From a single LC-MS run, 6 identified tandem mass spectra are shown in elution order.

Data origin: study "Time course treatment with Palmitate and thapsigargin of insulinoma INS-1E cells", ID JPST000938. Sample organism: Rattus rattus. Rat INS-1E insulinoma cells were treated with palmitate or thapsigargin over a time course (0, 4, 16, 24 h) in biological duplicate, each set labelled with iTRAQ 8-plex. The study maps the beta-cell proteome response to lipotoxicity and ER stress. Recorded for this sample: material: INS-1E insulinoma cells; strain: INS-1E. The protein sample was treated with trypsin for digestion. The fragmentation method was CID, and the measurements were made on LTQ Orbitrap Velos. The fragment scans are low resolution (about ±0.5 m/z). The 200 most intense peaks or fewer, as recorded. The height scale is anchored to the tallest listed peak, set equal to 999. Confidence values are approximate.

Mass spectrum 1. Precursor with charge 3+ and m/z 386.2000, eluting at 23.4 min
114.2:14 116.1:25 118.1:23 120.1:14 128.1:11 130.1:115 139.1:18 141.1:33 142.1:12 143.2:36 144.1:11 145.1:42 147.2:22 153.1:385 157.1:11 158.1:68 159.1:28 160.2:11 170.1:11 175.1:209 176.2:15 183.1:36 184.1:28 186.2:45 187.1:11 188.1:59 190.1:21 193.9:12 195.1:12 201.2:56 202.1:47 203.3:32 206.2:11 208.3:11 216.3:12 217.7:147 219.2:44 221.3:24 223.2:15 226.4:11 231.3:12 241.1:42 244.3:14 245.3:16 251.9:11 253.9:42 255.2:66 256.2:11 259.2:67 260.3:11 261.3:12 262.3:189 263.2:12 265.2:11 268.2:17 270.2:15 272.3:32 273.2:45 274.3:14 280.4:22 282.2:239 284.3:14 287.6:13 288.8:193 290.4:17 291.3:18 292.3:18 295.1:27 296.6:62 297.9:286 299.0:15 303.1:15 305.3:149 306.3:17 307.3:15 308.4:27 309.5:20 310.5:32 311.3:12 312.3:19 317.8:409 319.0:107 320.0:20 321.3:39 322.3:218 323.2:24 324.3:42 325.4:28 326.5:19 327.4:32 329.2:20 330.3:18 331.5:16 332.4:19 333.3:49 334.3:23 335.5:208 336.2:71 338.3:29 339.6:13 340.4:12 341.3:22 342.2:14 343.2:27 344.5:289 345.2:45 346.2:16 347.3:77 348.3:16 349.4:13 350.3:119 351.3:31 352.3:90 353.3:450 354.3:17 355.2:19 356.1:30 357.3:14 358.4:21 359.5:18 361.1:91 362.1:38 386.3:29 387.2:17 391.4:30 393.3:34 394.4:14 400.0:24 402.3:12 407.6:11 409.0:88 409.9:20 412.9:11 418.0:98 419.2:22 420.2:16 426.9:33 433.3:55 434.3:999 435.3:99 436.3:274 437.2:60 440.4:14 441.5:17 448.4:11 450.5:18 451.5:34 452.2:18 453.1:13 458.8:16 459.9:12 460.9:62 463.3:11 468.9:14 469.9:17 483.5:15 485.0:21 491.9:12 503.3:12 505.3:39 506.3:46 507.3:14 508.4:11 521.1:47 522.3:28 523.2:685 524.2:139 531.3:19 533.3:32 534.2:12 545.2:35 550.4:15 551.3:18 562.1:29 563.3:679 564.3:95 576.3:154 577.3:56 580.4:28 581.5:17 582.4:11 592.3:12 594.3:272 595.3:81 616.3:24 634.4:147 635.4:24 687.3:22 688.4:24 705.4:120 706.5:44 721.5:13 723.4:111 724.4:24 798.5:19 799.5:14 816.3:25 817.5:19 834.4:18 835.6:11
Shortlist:
  [iTRAQ8plex]-EEASNFR, probability 99%
PTMs: an iTRAQ 8-plex tag on the N-terminus | Precursor neutral mass: 1155.578 Da
Ion assignments:
434.3 → b1
523.2 → y4
563.3 → b2
353.3 → y6-H2O^2+
317.8 → b3^2+
297.9 → y5^2+
436.3 → y3
594.3 → y5
282.2 → b2^2+
322.3 → y2
175.1 → y1
288.8 → y5-H2O^2+
262.3 → y4^2+
576.3 → y5-H2O
305.3 → y2-NH3
634.4 → b3
524.2 → y4 isotope
705.4 → y6-H2O
723.4 → y6
435.3 → b1 isotope
564.3 → b2 isotope
361.1 → b4^2+
352.3 → b4-H2O^2+
595.3 → y5 isotope
437.2 → y3 isotope
706.5 → y6-H2O isotope
724.4 → y6 isotope
635.4 → b3 isotope

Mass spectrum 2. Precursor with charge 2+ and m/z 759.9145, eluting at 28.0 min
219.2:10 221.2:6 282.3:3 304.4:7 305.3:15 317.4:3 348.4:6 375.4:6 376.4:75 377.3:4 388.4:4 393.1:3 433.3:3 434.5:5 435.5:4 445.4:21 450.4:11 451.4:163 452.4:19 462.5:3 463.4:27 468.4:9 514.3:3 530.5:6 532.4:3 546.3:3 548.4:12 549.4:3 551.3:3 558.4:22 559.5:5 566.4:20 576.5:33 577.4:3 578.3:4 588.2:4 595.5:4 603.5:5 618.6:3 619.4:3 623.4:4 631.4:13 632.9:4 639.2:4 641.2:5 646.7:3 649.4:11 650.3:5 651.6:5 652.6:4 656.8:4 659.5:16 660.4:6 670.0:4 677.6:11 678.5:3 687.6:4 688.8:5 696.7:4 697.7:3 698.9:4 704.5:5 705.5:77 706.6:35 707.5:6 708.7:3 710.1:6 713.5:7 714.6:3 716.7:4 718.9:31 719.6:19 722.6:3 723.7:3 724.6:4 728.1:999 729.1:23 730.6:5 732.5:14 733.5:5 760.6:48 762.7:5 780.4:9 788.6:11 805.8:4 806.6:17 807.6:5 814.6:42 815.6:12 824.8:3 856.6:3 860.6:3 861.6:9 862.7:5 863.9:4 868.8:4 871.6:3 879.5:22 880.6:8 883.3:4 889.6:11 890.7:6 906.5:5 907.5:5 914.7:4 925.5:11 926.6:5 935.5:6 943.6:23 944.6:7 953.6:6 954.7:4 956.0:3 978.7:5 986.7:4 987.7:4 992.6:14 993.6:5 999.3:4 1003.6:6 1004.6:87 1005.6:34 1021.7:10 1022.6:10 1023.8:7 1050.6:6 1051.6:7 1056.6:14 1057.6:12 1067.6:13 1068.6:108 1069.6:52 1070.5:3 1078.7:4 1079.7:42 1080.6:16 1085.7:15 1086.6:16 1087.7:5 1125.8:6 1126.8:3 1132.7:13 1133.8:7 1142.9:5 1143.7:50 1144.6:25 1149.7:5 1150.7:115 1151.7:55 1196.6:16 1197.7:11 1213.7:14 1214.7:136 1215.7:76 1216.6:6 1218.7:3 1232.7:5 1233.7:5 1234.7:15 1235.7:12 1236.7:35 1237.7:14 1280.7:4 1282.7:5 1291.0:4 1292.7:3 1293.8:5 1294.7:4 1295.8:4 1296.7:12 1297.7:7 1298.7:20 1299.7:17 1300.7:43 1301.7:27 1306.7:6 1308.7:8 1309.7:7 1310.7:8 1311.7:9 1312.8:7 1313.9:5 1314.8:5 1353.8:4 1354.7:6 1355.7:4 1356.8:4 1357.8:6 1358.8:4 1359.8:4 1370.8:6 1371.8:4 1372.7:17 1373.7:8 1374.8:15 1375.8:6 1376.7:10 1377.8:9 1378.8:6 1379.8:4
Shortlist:
  [iTRAQ8plex]-ASLETM[Oxidation]DK[iTRAQ8plex], probability 99%
PTMs: an iTRAQ 8-plex tag on the N-terminus, oxidation on M6 and an iTRAQ 8-plex tag on K8 | Precursor neutral mass: 1517.814 Da
Ion assignments:
451.4 → y1
1068.6 → b7
705.5 → b4
376.4 → b1
1069.6 → b7 isotope
1143.7 → y7
814.6 → y4
706.6 → b4 isotope
576.5 → b3
463.4 → b2
1144.6 → y7 isotope
943.6 → y5
558.4 → b3-H2O
445.4 → b2-H2O
452.4 → y1 isotope
815.6 → y4 isotope
944.6 → y5 isotope
559.5 → b3-H2O isotope
377.3 → b1 isotope
577.4 → b3 isotope

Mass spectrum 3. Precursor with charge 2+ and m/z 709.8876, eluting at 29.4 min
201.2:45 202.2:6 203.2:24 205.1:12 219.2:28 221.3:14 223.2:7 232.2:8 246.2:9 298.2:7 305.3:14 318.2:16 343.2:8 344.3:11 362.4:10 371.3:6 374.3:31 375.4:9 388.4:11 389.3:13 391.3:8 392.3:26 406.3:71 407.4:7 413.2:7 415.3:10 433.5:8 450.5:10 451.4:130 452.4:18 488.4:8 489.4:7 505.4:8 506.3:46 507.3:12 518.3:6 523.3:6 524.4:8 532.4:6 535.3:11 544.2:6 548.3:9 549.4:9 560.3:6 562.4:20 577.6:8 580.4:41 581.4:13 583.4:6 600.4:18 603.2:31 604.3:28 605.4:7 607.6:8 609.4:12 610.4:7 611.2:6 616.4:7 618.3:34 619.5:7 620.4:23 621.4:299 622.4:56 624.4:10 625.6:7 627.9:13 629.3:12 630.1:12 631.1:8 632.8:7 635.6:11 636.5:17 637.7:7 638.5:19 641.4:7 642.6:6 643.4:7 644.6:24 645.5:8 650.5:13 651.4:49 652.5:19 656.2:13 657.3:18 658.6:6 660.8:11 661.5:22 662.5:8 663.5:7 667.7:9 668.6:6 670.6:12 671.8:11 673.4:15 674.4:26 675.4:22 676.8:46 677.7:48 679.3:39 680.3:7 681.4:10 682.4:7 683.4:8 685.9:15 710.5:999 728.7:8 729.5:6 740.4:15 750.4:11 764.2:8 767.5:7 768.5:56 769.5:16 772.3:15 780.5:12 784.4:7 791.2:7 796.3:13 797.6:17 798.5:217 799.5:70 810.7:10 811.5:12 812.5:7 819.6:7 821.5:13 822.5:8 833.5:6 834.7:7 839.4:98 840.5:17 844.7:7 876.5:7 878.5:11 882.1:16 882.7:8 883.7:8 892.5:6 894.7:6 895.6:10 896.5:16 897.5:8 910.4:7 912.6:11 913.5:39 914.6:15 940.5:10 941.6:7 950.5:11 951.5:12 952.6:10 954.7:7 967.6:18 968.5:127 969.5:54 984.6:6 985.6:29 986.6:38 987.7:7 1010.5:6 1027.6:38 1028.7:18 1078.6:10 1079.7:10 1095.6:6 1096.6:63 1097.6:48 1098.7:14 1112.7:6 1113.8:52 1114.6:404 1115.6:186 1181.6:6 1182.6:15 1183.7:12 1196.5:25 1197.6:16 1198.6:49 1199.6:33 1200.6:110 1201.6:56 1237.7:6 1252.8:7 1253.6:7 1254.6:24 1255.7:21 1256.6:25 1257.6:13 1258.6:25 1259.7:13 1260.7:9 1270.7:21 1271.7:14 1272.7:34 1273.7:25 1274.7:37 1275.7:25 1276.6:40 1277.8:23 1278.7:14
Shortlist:
  [iTRAQ8plex]-SNDFAEK[iTRAQ8plex], probability 99%
PTMs: an iTRAQ 8-plex tag on the N-terminus and an iTRAQ 8-plex tag on K7 | Precursor neutral mass: 1417.761 Da
Ion assignments:
621.4 → b3
798.5 → y4
451.4 → y1
968.5 → b6
839.4 → b5
799.5 → y4 isotope
768.5 → b4
622.4 → b3 isotope
969.5 → b6 isotope
651.4 → y3
506.3 → b2
580.4 → y2
913.5 → y5
1027.6 → y6
392.3 → b1
562.4 → y2-H2O
652.5 → y3 isotope
1028.7 → y6 isotope
452.4 → y1 isotope
840.5 → b5 isotope
769.5 → b4 isotope
896.5 → y5-NH3
914.6 → y5 isotope
581.4 → y2 isotope
821.5 → b5-H2O
780.5 → y4-H2O
507.3 → b2 isotope
951.5 → b6-NH3
750.4 → b4-H2O
950.5 → b6-H2O
895.6 → y5-H2O
897.5 → y5-NH3 isotope

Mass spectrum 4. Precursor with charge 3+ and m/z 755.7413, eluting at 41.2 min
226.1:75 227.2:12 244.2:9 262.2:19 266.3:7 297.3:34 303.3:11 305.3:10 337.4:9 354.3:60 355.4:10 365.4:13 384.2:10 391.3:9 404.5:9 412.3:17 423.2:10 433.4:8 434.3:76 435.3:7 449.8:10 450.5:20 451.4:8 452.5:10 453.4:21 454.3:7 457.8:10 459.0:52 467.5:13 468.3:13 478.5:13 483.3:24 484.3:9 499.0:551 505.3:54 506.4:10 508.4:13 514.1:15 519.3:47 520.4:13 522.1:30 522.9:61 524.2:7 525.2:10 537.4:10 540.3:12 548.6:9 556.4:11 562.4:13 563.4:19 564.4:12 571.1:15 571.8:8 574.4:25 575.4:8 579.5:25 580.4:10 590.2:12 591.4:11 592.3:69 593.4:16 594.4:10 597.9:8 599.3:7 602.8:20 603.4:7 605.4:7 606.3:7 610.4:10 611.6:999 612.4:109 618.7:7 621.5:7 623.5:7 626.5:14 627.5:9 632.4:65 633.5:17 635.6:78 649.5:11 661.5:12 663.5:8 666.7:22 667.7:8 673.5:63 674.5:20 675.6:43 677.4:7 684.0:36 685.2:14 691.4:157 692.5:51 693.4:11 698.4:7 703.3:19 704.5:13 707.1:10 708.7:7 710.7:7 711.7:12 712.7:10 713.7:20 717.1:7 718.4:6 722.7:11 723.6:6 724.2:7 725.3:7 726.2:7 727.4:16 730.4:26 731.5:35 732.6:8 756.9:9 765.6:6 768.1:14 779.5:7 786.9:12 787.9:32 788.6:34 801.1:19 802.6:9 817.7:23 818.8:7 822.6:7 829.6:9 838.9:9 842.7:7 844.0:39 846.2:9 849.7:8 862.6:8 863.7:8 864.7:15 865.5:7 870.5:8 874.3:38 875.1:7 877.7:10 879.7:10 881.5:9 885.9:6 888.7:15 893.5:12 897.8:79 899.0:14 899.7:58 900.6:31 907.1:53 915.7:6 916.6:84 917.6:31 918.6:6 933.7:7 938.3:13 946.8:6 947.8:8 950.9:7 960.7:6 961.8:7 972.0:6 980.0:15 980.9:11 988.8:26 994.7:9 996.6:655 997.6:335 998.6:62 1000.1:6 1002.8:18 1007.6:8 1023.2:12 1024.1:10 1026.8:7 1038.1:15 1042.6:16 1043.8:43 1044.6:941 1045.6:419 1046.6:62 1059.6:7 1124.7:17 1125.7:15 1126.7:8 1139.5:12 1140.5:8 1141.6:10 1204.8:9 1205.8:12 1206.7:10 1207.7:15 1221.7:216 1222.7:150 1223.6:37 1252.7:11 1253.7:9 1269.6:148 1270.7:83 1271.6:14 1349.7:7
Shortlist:
  [iTRAQ8plex]-EASVGPAQPQPPAVIQESR, probability 99%
PTMs: an iTRAQ 8-plex tag on the N-terminus | Precursor neutral mass: 2264.202 Da
Ion assignments:
611.6 → y11^2+
1044.6 → b8
996.6 → y9
499.0 → y9^2+
1045.6 → b8 isotope
997.6 → y9 isotope
1221.7 → y11
691.4 → b4
1222.7 → y11 isotope
1269.6 → b10
916.6 → b7
1270.7 → b10 isotope
635.6 → b10^2+
434.3 → b1
592.3 → b3
632.4 → y5
673.5 → b4-H2O
899.7 → y8
505.3 → b2
692.5 → b4 isotope
519.3 → y4
684.0 → b11^2+
731.5 → y6
900.6 → y8 isotope
917.6 → b7 isotope
730.4 → b5-H2O
574.4 → b3-H2O
674.5 → b4-H2O isotope
633.5 → y5 isotope
593.4 → b3 isotope
520.4 → y4 isotope
506.4 → b2 isotope
575.4 → b3-H2O isotope
732.6 → y6 isotope
435.3 → b1 isotope

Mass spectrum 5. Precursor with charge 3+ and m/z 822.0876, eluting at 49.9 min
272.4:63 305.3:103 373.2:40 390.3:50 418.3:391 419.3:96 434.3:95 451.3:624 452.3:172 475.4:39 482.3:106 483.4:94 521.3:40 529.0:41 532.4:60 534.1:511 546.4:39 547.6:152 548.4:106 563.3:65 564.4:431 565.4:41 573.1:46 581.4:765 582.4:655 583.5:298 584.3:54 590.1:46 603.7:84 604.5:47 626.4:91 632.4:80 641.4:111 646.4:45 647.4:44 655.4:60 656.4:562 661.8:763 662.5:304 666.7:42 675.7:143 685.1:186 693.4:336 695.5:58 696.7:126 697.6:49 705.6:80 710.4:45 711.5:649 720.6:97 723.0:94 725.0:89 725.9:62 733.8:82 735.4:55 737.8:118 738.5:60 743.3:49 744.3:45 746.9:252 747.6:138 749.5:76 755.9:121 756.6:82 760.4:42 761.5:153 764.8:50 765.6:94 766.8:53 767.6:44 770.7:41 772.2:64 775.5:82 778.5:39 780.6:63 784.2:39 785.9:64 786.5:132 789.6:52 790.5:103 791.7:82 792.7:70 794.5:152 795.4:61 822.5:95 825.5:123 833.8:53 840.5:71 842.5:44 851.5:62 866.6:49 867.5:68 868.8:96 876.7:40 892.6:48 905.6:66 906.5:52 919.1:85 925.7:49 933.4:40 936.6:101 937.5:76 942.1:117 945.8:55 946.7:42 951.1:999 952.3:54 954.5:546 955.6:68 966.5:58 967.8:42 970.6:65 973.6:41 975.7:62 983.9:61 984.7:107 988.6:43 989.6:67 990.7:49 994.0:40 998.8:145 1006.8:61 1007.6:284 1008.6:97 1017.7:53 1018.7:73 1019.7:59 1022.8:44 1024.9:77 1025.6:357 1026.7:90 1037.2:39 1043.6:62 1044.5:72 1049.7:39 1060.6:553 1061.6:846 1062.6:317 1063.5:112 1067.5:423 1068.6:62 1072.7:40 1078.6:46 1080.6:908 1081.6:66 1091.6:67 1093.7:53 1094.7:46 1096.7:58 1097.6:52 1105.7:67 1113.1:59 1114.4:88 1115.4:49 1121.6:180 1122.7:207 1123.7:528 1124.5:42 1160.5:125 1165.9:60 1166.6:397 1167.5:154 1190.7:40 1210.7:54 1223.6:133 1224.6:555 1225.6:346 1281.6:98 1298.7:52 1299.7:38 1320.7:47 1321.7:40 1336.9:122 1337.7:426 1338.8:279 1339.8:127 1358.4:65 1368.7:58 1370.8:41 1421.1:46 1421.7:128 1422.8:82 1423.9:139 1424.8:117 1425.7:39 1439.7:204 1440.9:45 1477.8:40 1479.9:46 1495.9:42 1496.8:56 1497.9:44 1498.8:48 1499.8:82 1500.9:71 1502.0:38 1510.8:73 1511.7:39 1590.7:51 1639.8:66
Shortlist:
  [iTRAQ8plex]-M[Oxidation]GFPSNIVDSAAENM[Oxidation]IK[iTRAQ8plex], probability 90%
PTMs: an iTRAQ 8-plex tag on the N-terminus, oxidation on M1, oxidation on M15 and an iTRAQ 8-plex tag on K17 | Precursor neutral mass: 2463.241 Da
Ion assignments:
951.1 → b15^2+
711.5 → y3
451.3 → y1
656.4 → b3
954.5 → y5
564.4 → y2
1067.5 → b7
1166.6 → b8
1025.6 → y6
693.4 → y3-H2O
746.9 → b12-H2O^2+ or y11-H2O^2+
1439.7 → b11
685.1 → b10^2+
1167.5 → b8 isotope
1421.7 → b11-H2O
825.5 → y4
755.9 → y11^2+ or b12^2+
942.1 → b15-H2O^2+
1281.6 → b9
720.6 → b11^2+
434.3 → y1-NH3
1026.7 → y6 isotope
1422.8 → b11-H2O isotope
632.4 → b9-H2O^2+
955.6 → y5 isotope
1639.8 → b13
1068.6 → b7 isotope
1368.7 → b10
1096.7 → y7
735.4 → b4-H2O
1298.7 → y9
1078.6 → y7-H2O
1440.9 → b11 isotope
565.4 → y2 isotope
1299.7 → y9 isotope

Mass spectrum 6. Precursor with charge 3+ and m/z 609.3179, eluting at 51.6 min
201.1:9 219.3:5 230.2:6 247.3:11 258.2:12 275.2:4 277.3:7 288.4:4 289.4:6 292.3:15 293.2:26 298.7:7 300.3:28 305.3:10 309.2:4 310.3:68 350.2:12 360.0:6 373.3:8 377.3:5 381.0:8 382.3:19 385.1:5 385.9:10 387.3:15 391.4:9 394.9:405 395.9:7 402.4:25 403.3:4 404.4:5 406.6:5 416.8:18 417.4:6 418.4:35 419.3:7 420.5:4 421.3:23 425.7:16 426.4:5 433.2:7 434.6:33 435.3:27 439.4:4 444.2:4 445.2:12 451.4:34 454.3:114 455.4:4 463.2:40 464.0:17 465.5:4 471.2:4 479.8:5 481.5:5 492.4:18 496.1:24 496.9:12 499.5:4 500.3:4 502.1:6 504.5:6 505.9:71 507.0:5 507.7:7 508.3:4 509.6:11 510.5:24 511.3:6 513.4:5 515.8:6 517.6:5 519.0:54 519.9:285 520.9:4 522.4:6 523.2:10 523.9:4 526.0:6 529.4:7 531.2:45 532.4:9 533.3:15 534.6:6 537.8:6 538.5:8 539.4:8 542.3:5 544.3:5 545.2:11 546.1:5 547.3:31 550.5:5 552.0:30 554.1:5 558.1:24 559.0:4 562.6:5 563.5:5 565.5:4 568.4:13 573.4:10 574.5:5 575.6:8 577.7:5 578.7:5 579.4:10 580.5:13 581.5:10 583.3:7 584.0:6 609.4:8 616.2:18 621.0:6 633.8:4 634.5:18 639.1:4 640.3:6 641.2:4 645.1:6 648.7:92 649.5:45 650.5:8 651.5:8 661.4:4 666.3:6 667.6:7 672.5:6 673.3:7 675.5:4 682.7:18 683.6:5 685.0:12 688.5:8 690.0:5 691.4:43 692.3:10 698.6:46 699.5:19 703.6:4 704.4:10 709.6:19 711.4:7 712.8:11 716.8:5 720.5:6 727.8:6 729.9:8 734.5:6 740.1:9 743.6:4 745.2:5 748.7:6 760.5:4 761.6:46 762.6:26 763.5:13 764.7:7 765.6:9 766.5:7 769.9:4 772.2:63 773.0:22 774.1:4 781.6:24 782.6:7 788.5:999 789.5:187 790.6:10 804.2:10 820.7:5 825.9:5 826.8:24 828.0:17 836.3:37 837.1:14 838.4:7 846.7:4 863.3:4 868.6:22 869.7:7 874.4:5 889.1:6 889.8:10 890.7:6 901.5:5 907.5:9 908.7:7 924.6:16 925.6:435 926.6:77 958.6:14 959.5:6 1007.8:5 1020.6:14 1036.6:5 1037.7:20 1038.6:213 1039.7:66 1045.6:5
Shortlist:
  [iTRAQ8plex]-ELSFSGIPC[Carbamidomethyl]EGGLR, probability 99%
PTMs: an iTRAQ 8-plex tag on the N-terminus and carbamidomethylation on C9 | Precursor neutral mass: 1824.932 Da
Ion assignments:
788.5 → y7
925.6 → b6
394.9 → y7^2+
519.9 → b7^2+
1038.6 → b7
789.5 → y7 isotope
454.3 → b6-H2O^2+
648.7 → b9^2+
926.6 → b6 isotope
1039.7 → b7 isotope
531.2 → y5
691.4 → y6
451.4 → y8^2+
547.3 → b2
402.4 → y4
781.6 → b4
868.6 → b5
692.3 → y6 isotope
532.4 → y5 isotope
869.7 → b5 isotope
782.6 → b4 isotope
403.3 → y4 isotope